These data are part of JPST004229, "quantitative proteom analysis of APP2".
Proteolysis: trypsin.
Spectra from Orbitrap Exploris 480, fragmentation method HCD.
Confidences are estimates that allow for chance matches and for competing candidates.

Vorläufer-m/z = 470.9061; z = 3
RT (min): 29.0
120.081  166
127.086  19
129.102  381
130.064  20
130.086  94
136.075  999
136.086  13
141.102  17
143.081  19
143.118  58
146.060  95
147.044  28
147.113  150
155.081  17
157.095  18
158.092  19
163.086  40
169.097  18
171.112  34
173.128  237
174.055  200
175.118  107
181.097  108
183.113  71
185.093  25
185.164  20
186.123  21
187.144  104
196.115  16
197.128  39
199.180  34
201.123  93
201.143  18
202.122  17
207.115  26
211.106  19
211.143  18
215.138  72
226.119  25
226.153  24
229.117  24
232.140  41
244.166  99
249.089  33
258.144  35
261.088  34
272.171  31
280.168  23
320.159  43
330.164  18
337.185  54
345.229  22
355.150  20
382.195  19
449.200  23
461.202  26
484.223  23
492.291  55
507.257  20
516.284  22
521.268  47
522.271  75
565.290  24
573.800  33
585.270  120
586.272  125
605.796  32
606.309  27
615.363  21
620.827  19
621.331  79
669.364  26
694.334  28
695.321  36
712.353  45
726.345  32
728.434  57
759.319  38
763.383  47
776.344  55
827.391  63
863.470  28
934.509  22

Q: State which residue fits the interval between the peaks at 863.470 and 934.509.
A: The gap amounts to 71.039; the matching residue is alanine (A) at residue mass 71.037.

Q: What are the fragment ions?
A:
- y1 +R, 175.118
- y2 +G, 232.140
- y4 +FL, 492.291
- y5 +E, 621.331
- y7 +NK, 863.470
- y8 +A, 934.509
- y10 2+ +M[Oxidation]E, 605.796
- b2 +SL, 201.123
- y1-NH3, 158.092
- y10-CH4SO 2+, 573.800
- b2-H2O, 183.113
- a2, 173.128
- a3, 320.159
- imm. F, 120.081

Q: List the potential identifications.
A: SLM[Oxidation]EANKEFLGR (very strong)

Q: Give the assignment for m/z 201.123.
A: m/z 201.123 is labelled b2, which refers to the first 2 residues (SL), charge 1+.

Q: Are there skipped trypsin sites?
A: Yes, 1: after K7.

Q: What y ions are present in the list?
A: y1, y2, y4, y5, y7, y8 and y10.